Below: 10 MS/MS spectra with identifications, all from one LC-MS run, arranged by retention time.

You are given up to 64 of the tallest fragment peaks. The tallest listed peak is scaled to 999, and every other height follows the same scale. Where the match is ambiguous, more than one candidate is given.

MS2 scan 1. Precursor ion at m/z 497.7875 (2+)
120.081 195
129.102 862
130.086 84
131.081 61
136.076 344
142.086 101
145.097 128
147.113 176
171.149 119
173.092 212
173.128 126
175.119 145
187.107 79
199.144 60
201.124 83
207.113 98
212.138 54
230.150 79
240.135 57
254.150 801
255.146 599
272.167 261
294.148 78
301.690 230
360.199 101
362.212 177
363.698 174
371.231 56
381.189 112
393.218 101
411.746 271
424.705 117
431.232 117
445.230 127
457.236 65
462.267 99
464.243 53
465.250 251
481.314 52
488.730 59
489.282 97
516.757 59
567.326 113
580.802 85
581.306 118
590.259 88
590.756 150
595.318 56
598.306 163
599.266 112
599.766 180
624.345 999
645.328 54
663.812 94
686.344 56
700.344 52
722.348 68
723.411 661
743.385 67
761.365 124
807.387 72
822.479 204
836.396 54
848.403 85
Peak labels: 129.102 -> y1-H2O, 130.086 -> y1-NH3, 136.076 -> Y immonium, 145.097 -> a2, 147.113 -> y1, 171.149 -> internal VV-CO, 173.092 -> b2, 173.128 -> internal TV-CO, 199.144 -> internal VV, 201.124 -> internal TV, 254.150 -> b3-H2O, 362.212 -> y6^2, 371.231 -> b4, 411.746 -> y7^2, 462.267 -> y8^2, 489.282 -> prec-NH3^2, 567.326 -> y4, 624.345 -> y5, 723.411 -> y6, 822.479 -> y7
First choice: ATVVGYTRK
Match probability: 0.99
Competing matches: n/a
Modifications: none; Matched intensity: 53%; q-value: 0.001

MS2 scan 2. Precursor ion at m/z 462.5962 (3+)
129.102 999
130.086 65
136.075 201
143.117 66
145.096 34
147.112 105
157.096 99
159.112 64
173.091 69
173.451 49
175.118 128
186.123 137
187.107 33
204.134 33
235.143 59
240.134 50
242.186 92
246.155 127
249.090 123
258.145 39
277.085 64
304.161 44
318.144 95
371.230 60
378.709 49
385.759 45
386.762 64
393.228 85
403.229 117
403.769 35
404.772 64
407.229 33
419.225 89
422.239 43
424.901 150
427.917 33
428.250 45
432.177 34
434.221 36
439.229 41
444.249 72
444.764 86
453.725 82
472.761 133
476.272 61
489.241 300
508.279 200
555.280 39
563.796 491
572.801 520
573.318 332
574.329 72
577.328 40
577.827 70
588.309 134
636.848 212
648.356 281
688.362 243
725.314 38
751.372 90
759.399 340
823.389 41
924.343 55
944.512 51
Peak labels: 175.118 -> y1, 242.186 -> b2, 304.161 -> y2, 371.230 -> b3, 403.229 -> y3, 407.229 -> b8^2, 424.901 -> y12^3, 444.249 -> y8^2, 472.761 -> y9^2, 508.279 -> y10^2, 563.796 -> y11-H2O^2, 572.801 -> y11^2, 636.848 -> y12^2, 688.362 -> y6, 759.399 -> y7, 944.512 -> y9
First choice: LKEAGKADGLVER
Match probability: 0.99
Competing matches: n/a
Modifications: none; Matched intensity: 37%; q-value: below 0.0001; Protein match: Glycosyl hydrolase family 65 central catalytic domain protein (CLOSTASPAR_01595, C0CX74); Protein positions: 521-533; Protein's organism: [Clostridium] asparagiforme

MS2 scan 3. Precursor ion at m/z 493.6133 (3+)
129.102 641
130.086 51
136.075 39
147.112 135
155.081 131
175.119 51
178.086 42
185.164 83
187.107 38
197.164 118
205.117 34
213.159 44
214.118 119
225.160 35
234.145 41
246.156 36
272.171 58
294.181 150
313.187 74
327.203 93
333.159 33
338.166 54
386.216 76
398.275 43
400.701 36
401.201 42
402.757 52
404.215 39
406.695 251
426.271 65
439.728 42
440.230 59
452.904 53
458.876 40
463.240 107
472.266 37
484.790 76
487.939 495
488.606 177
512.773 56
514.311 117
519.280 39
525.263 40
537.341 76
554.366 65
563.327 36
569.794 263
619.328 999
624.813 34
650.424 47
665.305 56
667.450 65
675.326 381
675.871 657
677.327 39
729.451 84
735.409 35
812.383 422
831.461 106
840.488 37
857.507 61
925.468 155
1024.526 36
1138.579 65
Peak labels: 175.119 -> y1, 185.164 -> internal IV-CO, 213.159 -> internal IV, 214.118 -> internal VN, 225.160 -> b2-NH3, 272.171 -> y2, 313.187 -> internal VNV, 327.203 -> internal IVN, 338.166 -> y5^2, 386.216 -> y3, 402.757 -> b7^2, 406.695 -> y6^2, 426.271 -> internal IVNV, 463.240 -> y7^2, 487.939 -> prec-NH3^3, 512.773 -> y8^2, 514.311 -> y4, 537.341 -> b5-NH3, 554.366 -> b5, 569.794 -> y9^2, 619.328 -> y10^2, 650.424 -> b6-NH3, 667.450 -> b6, 675.326 -> y5, 675.871 -> y11^2, 812.383 -> y6, 925.468 -> y7, 1024.526 -> y8, 1138.579 -> y9
First choice: KIVNVIHC[+58.0055]KNPR
Match probability: 0.90
Competing matches: n/a
Protein match: Aspartate carbamoyltransferase regulatory chain, allosteric domain protein (pyrI, C0D9D1); Protein positions: 96-107; Protein's organism: [Clostridium] asparagiforme

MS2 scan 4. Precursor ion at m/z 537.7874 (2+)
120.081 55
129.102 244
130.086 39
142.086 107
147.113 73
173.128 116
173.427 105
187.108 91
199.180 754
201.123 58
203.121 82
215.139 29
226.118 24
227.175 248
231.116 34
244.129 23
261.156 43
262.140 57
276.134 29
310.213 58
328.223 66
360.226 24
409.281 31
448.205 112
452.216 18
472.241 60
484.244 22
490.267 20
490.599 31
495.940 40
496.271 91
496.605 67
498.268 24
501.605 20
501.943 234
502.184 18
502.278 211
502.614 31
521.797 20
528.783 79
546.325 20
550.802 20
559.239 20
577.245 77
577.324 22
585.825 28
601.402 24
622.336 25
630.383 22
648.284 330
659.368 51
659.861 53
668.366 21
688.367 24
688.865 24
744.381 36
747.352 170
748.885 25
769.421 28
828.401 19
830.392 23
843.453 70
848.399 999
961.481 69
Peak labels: 129.102 -> y1-H2O, 130.086 -> y1-NH3, 147.113 -> y1, 173.128 -> internal TV-CO, 199.180 -> a2, 201.123 -> internal TV, 215.139 -> internal IT, 227.175 -> b2, 244.129 -> y2-H2O, 262.140 -> y2, 310.213 -> b3-H2O, 328.223 -> b3, 409.281 -> b4-H2O, 448.205 -> y4, 472.241 -> y9-H2O^2, 528.783 -> prec-H2O^2, 559.239 -> y5-H2O, 577.245 -> y5, 648.284 -> y6, 747.352 -> y7, 830.392 -> y8-H2O, 848.399 -> y8, 961.481 -> y9
First choice: IITVAEGEDK
Match probability: 0.99
Competing matches: n/a
Modifications: none; Matched intensity: 66%; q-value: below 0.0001

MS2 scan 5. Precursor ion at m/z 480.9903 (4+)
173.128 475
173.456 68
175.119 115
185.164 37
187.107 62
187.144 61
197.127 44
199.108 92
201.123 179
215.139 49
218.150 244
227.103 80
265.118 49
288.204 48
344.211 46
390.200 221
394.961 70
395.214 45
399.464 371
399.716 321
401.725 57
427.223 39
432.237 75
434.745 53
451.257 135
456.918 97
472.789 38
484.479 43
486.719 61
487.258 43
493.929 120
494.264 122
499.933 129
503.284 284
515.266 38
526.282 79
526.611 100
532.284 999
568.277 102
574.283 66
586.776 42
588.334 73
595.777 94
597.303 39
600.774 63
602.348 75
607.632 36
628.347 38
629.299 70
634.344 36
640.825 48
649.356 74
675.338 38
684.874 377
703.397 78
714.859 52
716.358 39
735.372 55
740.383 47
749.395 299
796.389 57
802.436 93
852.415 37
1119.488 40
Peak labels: 173.128 -> a2, 201.123 -> b2, 218.150 -> y2, 390.200 -> y4, 503.284 -> y5, 574.283 -> y15^3, 600.774 -> b10-H2O^2, 602.348 -> y6, 634.344 -> y12^2, 703.397 -> y7, 714.859 -> y13^2, 796.389 -> y14^2, 852.415 -> b15^2
First choice: TVEYC[+58.0055]HEKGLTVIGDAK
Match probability: 0.90
Competing matches: n/a
Protein match: Orotidine 5'-phosphate decarboxylase (pyrF, A0AA41FBL7); Protein positions: 89-105; Protein's organism: Enterocloster citroniae

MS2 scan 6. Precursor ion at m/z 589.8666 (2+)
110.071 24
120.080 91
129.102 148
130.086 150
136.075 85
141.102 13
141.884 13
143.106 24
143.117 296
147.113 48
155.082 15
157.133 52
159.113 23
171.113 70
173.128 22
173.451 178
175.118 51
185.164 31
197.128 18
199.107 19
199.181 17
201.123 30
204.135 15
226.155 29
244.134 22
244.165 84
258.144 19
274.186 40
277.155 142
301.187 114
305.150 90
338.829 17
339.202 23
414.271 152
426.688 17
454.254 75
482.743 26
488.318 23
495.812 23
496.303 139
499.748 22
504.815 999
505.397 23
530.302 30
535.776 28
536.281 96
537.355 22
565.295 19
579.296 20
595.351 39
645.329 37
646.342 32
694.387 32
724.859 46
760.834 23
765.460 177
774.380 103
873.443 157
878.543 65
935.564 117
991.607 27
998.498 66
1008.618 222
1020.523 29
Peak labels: 129.102 -> y1-H2O, 130.086 -> y1-NH3, 143.117 -> a2, 147.113 -> y1, 155.082 -> internal GP, 171.113 -> b2, 226.155 -> y2-H2O, 244.165 -> y2, 301.187 -> y3, 414.271 -> y4, 495.812 -> y9-H2O^2, 496.303 -> y9-NH3^2, 504.815 -> y9^2, 537.355 -> b5, 765.460 -> b7, 878.543 -> b8, 935.564 -> b9, 1008.618 -> y9
First choice: GIPLRVEIGPK
Match probability: 0.99
Competing matches: n/a
Modifications: none; Matched intensity: 59%; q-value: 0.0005

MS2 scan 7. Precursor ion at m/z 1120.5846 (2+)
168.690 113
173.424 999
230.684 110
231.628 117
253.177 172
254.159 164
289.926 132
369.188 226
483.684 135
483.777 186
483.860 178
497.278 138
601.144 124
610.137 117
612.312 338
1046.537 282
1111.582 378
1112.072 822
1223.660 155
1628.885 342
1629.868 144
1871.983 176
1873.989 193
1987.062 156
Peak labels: 254.159 -> b2, 369.188 -> b3, 497.278 -> b4, 612.312 -> b5, 1111.582 -> prec-H2O^2, 1112.072 -> prec-NH3^2, 1223.660 -> b11, 1628.885 -> y15, 1871.983 -> y17
First choice: RPDKDAQLVAESIASQLENR
Match probability: 0.90
Competing matches: n/a
Modifications: none; Matched intensity: 46%; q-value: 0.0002; Protein match: Small ribosomal subunit protein uS3 (rpsC, A0ABV1D8T0); Protein positions: 107-126; Protein's organism: Enterocloster hominis

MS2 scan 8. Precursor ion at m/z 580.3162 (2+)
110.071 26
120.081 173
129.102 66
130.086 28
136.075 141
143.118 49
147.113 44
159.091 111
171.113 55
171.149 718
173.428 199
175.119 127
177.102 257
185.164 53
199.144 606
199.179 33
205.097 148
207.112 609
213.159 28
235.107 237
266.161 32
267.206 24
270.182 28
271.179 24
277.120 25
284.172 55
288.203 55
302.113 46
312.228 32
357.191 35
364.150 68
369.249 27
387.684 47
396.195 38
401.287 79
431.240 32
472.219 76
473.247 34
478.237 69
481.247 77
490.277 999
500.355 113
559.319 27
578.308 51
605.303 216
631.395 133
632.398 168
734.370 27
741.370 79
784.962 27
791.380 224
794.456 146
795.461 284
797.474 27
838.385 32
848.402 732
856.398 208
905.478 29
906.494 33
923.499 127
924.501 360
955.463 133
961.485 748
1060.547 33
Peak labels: 120.081 -> F immonium, 143.118 -> internal LG-CO, 159.091 -> W immonium, 171.113 -> internal LG, 171.149 -> a2, 175.119 -> y1, 185.164 -> internal VL-CO, 199.144 -> b2, 213.159 -> internal VL, 270.182 -> internal VLG, 302.113 -> internal WD, 312.228 -> b3, 357.191 -> internal LGW, 369.249 -> b4, 387.684 -> y6-NH3^2, 396.195 -> y6^2, 472.219 -> internal LGWD, 473.247 -> y4-NH3, 481.247 -> y8^2, 490.277 -> y4, 605.303 -> y5, 791.380 -> y6, 848.402 -> y7, 961.485 -> y8, 1060.547 -> y9
First choice: VVLGWDPAFR
Match probability: 0.99
Competing matches: n/a
Modifications: none; Matched intensity: 56%; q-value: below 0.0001
Further peaks fit a co-eluting peptide: SFEYMVIIR (2+, m/z 579.30): 235.107 -> b2, 288.203 -> y2, 364.150 -> b3, 401.287 -> y3, 500.355 -> y4, 631.395 -> y5, 794.456 -> y6, 923.499 -> y7

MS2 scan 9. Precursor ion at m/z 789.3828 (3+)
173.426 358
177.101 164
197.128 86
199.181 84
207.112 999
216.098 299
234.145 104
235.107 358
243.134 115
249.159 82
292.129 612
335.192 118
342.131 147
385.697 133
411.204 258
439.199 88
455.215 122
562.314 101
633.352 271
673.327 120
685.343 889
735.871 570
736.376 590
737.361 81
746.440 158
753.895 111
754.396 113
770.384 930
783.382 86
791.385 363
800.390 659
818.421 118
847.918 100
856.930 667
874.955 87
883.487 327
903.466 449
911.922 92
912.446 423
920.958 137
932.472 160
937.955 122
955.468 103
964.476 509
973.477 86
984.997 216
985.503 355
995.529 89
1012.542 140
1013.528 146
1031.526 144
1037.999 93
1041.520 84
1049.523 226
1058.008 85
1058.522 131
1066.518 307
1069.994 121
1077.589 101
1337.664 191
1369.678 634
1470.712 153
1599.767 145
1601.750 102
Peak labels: 207.112 -> a2, 216.098 -> internal SQ, 234.145 -> y2, 235.107 -> b2, 243.134 -> internal IE, 292.129 -> b3, 335.192 -> y3, 411.204 -> a4, 439.199 -> b4, 562.314 -> y5, 633.352 -> y6, 685.343 -> y12^2, 735.871 -> y13^2, 736.376 -> y13^2 M+1, 746.440 -> y7, 783.382 -> prec-H2O^3, 791.385 -> y14-H2O^2, 800.390 -> y14^2, 847.918 -> y15-H2O^2, 856.930 -> y15^2, 912.446 -> y16-NH3^2, 920.958 -> y16^2, 955.468 -> y17-H2O^2, 964.476 -> y17^2, 1012.542 -> y9, 1037.999 -> y18^2, 1066.518 -> y19^2, 1369.678 -> y12, 1470.712 -> y13, 1599.767 -> y14
First choice: SFGFSQIETPC[+58.0055]VEHIANLTSK
Match probability: 0.90
Competing matches: n/a
Protein match: Histidine--tRNA ligase (CLOSTASPAR_00658, C0CUG8); Protein positions: 35-55; Protein's organism: [Clostridium] asparagiforme

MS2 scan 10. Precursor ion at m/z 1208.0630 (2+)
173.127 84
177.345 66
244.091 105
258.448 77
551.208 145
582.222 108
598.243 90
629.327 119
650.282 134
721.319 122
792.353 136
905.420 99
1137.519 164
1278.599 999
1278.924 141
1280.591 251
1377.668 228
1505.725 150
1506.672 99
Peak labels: 173.127 -> a2, 244.091 -> internal QD, 551.208 -> y4, 598.243 -> b6-H2O, 629.327 -> internal PEFLAA, 650.282 -> y5, 721.319 -> y6, 792.353 -> y7, 1137.519 -> b10, 1278.599 -> y11, 1377.668 -> y12, 1505.725 -> y13
First choice: SIQDGDFFQVPEFLAAVENC[+58.0055]K
Match probability: 0.90
Competing matches: n/a
Protein match: 2,3-bisphosphoglycerate-independent phosphoglycerate mutase (gpmI, A0A3E2VEK9); Protein positions: 85-105; Protein's organism: Enterocloster citroniae

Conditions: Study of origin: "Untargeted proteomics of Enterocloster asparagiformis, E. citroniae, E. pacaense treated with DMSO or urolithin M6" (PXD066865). For digestion, trypsin was used. Instrument for these spectra: Orbitrap Fusion.